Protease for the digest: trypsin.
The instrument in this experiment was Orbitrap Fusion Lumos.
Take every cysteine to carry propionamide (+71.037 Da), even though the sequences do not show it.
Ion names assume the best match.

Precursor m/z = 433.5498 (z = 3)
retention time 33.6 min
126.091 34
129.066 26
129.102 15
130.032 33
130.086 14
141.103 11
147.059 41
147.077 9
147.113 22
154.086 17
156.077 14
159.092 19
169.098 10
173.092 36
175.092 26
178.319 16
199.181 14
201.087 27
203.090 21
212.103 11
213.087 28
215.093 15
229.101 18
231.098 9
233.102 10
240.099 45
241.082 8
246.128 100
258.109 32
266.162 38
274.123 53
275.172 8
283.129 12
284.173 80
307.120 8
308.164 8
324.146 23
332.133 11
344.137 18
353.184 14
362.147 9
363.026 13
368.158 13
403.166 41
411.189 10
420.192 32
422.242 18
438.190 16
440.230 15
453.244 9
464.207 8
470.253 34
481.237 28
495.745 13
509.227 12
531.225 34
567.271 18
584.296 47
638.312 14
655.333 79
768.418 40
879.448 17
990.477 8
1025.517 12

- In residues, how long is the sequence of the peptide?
  A total of 10 residues.

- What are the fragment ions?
  m/z 129.102: y1-H2O
m/z 130.086: y1-NH3
m/z 147.059: a1
m/z 147.113: y1
m/z 159.092: immonium W
m/z 240.099: internal EQ-H2O
m/z 246.128: a2
m/z 258.109: internal EQ
m/z 266.162: y2-H2O
m/z 274.123: b2
m/z 284.173: y2
m/z 324.146: internal WH
m/z 403.166: b3
m/z 438.190: internal NWH
m/z 440.230: y7-NH3 2+
m/z 470.253: y3
m/z 509.227: internal ANWH
m/z 531.225: b4
m/z 567.271: y4-NH3
m/z 584.296: y4
m/z 638.312: y5-NH3
m/z 655.333: y5
m/z 768.418: y6
m/z 879.448: y7-NH3
m/z 1025.517: y8

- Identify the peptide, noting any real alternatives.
  CVEQLANWHK
Chance of being right: 99%
Also possible: none close